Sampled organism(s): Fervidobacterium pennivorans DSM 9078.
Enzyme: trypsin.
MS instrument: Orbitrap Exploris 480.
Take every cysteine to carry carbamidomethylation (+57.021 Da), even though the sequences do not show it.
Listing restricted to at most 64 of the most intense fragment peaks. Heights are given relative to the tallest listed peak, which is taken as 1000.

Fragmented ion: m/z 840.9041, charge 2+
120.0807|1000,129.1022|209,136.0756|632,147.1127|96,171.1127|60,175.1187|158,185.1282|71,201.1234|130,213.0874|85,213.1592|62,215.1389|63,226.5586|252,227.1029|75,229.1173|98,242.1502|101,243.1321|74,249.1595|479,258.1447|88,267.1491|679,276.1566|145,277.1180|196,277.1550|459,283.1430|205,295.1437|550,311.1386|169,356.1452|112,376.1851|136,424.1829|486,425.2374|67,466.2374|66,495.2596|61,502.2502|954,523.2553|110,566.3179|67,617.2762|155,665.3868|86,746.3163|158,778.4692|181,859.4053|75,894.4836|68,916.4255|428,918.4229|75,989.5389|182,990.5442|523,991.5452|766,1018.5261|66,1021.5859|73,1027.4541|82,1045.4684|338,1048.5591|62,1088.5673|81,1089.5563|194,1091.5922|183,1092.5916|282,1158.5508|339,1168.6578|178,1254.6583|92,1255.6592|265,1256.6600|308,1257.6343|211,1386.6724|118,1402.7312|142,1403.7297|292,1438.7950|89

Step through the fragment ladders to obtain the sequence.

The precursor at m/z 840.9041 with charge 2+ has a neutral mass of 1679.794 Da.

y-ion series, C-terminus onward, starting at 19.018 (water plus a proton):
y1 147.1127: +128.0949 = K
y2 276.1566: +129.0439 = E
y4 502.2502: +226.0936 = possibly E + P
y5 617.2762: +115.0260 = D
y6 746.3163: +129.0401 = E
y7 859.4053: +113.0890 = L/I
y8 916.4255: +57.0202 = G
y9 1045.4684: +129.0429 = E
y10 1158.5508: +113.0824 = L/I
y12 1386.6724: +228.1216 = possibly D + L/I, or E + V
From the final y ion to the full peptide (MH+): 294.13 = possibly F + F

b ions read from the N-terminal end; the starting point is a proton (1.007):
b2 295.1437: +294.1364 = possibly F + F
b3 424.1829: +129.0392 = E
b4 523.2553: +99.0724 = V

Result: [gap 294.1364]EVLEGLED[gap 226.0936]EK, incomplete where a mass is shown. Mass does not tell L from I, so L stands for either.

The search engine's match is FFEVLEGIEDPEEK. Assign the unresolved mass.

294.1364: FF, 294.137 by calculation
226.0936: PE, 226.095 by calculation
Calculated mass 1679.793 Da; observed 1679.794 Da.

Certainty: 0.99
Labelled peaks: 147.1127 y1; 276.1566 y2; 502.2502 y4; 617.2762 y5; 746.3163 y6; 859.4053 y7; 916.4255 y8; 1045.4684 y9; 1158.5508 y10; 1386.6724 y12; 295.1437 b2; 424.1829 b3; 523.2553 b4; 129.1022 y1-H2O; 258.1447 y2-H2O; 1027.4541 y9-H2O; 267.1491 a2; 495.2596 a4; 171.1127 int GI; 201.1234 int EV-CO; 213.0874 int DP; 213.1592 int VL; 215.1389 int LE-CO; 227.1029 int PE; 229.1173 int EV; 243.1321 int LE; 277.1180 int FE; 356.1452 int PEE; 376.1851 int FEV; 120.0807 immonium F